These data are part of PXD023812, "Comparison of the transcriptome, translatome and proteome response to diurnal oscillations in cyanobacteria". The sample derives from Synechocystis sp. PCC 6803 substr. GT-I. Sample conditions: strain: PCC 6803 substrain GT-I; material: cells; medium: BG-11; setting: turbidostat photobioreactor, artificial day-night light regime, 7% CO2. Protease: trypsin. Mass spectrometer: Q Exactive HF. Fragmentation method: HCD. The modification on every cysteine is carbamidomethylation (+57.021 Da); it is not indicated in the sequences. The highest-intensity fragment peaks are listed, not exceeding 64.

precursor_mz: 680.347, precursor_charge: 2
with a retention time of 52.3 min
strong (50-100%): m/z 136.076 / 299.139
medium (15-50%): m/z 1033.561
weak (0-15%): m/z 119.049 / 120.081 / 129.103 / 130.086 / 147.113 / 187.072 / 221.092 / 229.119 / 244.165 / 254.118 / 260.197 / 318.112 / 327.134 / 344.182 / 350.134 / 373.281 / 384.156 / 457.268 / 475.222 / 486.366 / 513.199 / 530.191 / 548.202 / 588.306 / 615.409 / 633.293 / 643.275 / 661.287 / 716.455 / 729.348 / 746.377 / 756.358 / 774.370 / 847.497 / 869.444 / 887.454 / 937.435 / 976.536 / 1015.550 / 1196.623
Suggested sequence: YYGEMTELLLK, 99%
Calculated mass: 1358.6792 Da; Matched intensity: 90%; Cleavages seen: 10 of 10; Measured neutral mass: 1358.679 Da
Peak labels: 147.113 is y1 | 260.197 is y2 | 373.281 is y3 | 486.366 is y4 | 615.409 is y5 | 716.455 is y6 | 847.497 is y7 | 976.536 is y8 | 1033.561 is y9 | 1196.623 is y10 | 327.134 is b2 | 384.156 is b3 | 513.199 is b4 | 129.103 is y1-H2O | 130.086 is y1-NH3 | 1015.550 is y9-H2O | 299.139 is a2 | 187.072 is internal-GE | 221.092 is internal-YG | 318.112 is internal-GEM | 344.182 is internal-TEL | 350.134 is internal-YGE | 457.268 is internal-TELL | 475.222 is internal-MTEL | 136.076 is imm(Y)